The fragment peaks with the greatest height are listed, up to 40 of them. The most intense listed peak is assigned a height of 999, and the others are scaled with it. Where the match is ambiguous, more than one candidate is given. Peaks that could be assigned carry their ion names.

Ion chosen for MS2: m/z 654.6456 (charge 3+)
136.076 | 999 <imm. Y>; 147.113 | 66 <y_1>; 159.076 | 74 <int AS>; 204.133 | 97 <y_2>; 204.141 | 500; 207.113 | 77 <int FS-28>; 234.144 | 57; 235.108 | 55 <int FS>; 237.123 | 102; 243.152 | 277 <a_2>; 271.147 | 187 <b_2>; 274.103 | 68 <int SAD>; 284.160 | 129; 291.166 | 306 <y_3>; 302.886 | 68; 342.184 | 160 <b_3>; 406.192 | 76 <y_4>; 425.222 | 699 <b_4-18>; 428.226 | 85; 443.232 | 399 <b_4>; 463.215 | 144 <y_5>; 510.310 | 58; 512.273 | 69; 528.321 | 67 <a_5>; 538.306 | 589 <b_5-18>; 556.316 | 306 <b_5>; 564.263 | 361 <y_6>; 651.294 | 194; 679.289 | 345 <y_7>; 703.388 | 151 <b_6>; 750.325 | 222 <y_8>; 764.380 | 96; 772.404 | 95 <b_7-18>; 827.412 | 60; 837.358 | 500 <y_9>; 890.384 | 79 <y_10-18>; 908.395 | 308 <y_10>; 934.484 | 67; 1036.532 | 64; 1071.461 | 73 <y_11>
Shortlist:
* [Delta:H(2)C(2)]-LMATLFSTYASADTGDSGK, probability 90%
PTMs: an acetaldehyde adduct on the N-terminus; Monoisotopic mass: 1960.9088 Da; Explained intensity: 81%; Bonds covered: 16 of 18; Taxon: Mus musculus

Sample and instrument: Taxon: Mus musculus. Sample details: treatment: IgG control pull-down. The proteins had been digested by trypsin. Spectra were recorded on Q Exactive using HCD fragmentation.